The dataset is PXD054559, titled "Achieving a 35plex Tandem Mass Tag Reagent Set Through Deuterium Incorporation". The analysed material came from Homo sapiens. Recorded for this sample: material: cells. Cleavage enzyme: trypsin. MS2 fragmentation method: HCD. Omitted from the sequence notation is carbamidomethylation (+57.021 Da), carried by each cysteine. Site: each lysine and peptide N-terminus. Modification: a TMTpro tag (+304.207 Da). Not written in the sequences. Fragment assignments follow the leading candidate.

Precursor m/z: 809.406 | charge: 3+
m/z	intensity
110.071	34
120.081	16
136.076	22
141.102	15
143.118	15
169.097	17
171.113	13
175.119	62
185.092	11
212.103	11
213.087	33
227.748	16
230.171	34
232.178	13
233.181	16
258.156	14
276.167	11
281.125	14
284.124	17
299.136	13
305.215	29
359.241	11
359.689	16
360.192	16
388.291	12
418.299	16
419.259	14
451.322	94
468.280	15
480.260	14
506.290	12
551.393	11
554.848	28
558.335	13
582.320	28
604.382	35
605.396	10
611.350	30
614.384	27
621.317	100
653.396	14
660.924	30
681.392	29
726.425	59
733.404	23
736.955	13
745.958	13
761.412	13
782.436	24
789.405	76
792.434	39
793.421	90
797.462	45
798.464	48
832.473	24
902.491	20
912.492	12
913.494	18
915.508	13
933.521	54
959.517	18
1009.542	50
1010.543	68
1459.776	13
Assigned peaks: 175.119 (y1 +R), 359.241 (y3 +LA), 558.335 (y5 +AQ), 726.425 (y7 +PA), 797.462 (y8 +A), 912.492 (y9 +D), 1009.542 (y10 +P), 419.259 (b1 +N), 506.290 (b2 +S), 621.317 (b3 +D), 789.405 (b5 +PA), 902.491 (b6 +L), 959.517 (b7 +G), 761.412 (a5), 284.124 (int(DPA)), 305.215 (cleaved tag)
Sequence: NSDPALGLDDDPDAPAAQLAR (very strong)
Modified residues: only the fixed ones
Calculated monoisotopic mass: 2425.2046 Da
Intensity explained: 32%
Backbone bonds with an ion: 13 of 20
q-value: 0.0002
Protein's organism: Homo sapiens
Neutral mass: 2425.196 Da
Residues the ladder does not order: P4-A5, L8-D11, P15-A16, A17-Q18, L19-A20